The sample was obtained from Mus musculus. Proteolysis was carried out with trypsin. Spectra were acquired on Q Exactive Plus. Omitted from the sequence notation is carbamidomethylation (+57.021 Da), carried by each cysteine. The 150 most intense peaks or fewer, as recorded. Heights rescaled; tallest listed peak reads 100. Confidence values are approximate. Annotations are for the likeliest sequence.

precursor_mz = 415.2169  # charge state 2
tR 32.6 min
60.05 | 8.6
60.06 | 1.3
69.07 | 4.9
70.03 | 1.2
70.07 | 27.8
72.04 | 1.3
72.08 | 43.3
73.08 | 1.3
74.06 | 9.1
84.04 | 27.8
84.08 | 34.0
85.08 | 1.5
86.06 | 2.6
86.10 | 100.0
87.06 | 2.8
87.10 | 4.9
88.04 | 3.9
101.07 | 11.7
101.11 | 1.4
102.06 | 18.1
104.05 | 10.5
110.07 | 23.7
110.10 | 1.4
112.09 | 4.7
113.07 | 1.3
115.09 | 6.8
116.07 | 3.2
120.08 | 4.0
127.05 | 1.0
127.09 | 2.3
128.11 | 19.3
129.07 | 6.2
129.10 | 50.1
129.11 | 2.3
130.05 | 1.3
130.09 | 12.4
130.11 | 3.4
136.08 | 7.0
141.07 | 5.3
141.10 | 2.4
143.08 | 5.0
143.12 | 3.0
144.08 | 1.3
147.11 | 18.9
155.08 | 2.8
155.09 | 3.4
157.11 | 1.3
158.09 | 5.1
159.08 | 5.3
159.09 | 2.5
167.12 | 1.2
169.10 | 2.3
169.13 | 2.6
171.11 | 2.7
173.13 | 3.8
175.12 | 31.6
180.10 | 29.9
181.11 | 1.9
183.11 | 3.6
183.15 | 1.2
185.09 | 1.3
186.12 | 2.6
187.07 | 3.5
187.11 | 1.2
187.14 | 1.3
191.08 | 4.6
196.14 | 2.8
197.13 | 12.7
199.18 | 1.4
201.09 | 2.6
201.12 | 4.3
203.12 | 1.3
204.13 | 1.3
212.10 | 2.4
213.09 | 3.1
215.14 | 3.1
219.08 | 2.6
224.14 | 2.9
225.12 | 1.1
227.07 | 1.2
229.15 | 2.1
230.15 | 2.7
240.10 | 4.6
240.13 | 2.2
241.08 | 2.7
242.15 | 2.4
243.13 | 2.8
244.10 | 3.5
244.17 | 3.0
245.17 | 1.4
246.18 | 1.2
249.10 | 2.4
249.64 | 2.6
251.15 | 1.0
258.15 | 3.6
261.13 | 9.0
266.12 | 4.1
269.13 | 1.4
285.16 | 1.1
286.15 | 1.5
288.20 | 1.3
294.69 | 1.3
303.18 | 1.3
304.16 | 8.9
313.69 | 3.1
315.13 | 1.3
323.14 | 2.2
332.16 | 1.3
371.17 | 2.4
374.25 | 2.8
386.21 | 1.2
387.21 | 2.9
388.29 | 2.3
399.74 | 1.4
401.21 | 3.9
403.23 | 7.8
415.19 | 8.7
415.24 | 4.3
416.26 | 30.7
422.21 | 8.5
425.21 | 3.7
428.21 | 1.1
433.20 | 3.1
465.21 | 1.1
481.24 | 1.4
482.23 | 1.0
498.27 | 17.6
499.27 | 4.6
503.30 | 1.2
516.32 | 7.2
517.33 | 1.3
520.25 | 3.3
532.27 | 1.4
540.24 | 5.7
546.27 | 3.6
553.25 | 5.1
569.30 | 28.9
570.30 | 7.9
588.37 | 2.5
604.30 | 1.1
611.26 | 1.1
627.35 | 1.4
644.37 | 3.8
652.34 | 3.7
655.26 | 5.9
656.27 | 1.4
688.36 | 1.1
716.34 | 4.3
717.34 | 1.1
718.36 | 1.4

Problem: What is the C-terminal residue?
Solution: Arginine, R.

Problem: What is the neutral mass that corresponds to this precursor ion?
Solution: 828.419 Da, from (m/z − 1.00728) × 2.

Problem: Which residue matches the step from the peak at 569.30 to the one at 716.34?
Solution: Measured gap 147.04 versus residue mass 147.04: a match to methionine (M) with oxidation.

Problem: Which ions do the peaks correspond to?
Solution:
175.12	y1
304.16	y2
401.21	y3
498.27	y4
249.64	y4(2+)
569.30	y5
285.16	y5(2+)
716.34	y6
261.13	b2
332.16	b3
157.11	y1-18
158.09	y1-17
286.15	y2-18
481.24	y4-17
652.34	y6-64
197.13	b2-64
70.07	imm(P)
84.04	imm(E-18)
86.10	imm(L/I)
102.06	imm(E)
104.05	imm(M)
112.09	imm(R-17)
87.10	imm(L/I) isotope
499.27	y4 isotope
570.30	y5 isotope
717.34	y6 isotope

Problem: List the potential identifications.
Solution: IM(+15.99)APPER, confident, 99%

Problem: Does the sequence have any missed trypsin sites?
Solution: No.